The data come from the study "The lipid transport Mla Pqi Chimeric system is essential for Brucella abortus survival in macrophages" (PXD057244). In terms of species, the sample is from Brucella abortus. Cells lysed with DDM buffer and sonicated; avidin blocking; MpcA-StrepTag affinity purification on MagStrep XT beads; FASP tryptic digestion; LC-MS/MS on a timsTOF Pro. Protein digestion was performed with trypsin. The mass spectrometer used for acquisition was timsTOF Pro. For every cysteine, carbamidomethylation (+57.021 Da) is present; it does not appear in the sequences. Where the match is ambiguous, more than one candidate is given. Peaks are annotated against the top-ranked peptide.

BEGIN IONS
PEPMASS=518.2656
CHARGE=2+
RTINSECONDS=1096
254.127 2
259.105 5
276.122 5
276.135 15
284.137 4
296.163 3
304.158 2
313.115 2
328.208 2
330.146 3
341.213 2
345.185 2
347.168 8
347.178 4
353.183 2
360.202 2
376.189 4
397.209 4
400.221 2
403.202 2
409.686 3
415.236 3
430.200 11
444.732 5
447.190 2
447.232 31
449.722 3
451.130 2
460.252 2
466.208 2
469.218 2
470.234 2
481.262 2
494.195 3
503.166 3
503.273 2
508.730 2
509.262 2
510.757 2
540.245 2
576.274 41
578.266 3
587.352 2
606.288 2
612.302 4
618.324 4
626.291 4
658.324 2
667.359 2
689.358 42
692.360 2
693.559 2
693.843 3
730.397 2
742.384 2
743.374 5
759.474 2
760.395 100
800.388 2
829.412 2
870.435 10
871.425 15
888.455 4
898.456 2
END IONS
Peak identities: 360.202 = y4; 447.232 = y5 +S; 576.274 = y6 +E; 689.358 = y7 +L; 345.185 = y7++; 760.395 = y8 +A; 888.455 = y9 +Q; 444.732 = y9++; 276.135 = b2 +FQ; 347.168 = b3 +A; 460.252 = b4 +L; 430.200 = y5-NH3; 742.384 = y8-H2O; 743.374 = y8-NH3; 870.435 = y9-H2O; 871.425 = y9-NH3; 259.105 = b2-NH3; 330.146 = b3-NH3; 658.324 = b6-H2O; 509.262 = precursor-H2O++
Match: FQALESGGRA
Certainty: confident, 99%
Elemental formula: C44H70N14O15; Theoretical neutral mass: 1034.5145 Da; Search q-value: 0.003; Protein: Cell division coordinator CpoB (cpoB, Q57BI7); Protein positions: 240-249; Organism: Brucella abortus; Observed mass: 1034.517 Da